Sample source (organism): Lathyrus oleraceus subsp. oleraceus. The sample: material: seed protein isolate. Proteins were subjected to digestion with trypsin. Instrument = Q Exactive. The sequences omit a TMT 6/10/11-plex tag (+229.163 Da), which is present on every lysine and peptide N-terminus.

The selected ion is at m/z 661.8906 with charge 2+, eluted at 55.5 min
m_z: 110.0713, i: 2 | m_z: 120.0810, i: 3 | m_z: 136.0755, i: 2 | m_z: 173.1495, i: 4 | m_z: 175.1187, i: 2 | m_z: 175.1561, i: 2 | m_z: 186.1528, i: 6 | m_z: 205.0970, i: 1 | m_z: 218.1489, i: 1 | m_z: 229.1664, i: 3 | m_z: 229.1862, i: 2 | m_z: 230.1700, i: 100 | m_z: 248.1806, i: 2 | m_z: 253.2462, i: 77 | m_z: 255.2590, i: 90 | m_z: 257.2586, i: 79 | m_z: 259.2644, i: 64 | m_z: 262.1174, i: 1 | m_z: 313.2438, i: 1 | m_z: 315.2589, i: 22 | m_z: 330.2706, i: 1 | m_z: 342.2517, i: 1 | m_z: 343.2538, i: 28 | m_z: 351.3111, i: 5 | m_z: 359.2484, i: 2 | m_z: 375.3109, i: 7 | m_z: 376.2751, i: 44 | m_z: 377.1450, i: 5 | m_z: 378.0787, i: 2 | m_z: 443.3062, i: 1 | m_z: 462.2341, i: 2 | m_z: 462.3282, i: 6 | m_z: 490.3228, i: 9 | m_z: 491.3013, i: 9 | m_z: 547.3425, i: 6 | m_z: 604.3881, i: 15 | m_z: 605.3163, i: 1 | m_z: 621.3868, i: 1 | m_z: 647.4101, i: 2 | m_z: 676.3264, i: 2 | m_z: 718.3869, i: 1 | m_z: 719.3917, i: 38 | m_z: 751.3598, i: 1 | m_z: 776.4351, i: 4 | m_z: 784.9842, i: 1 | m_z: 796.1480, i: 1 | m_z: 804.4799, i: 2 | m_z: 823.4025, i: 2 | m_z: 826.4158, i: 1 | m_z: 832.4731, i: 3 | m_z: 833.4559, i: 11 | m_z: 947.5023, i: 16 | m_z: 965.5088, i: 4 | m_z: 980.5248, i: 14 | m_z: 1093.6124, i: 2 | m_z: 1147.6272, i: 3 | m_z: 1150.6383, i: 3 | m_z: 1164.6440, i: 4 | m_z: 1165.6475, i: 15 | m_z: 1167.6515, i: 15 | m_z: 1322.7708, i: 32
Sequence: LFGGDIDK [highly likely, 95%]
Theoretical neutral mass: 1321.7647 Da
Precursor mass error: +1.4 ppm
Intensity explained: 47%
Bond coverage: 6 of 7
Precursor neutral mass: 1321.767 Da
Residues the ladder does not order: G4-D5
Fragment matches: immonium F at 120.08, tag ion at 230.17, internal FGG at 262.12, a1 at 315.26, b1 at 343.25, y1-NH3 at 359.25, y1 at 376.28, internal FGGD at 377.15, a2 at 462.33, b2 at 490.32, y2 at 491.30, b3 at 547.34, y3 at 604.39, b5 at 719.39, y5 at 776.44, a6 at 804.48, b6 at 832.47, y6 at 833.46, b7 at 947.50, y7 at 980.52, precursor at 1322.77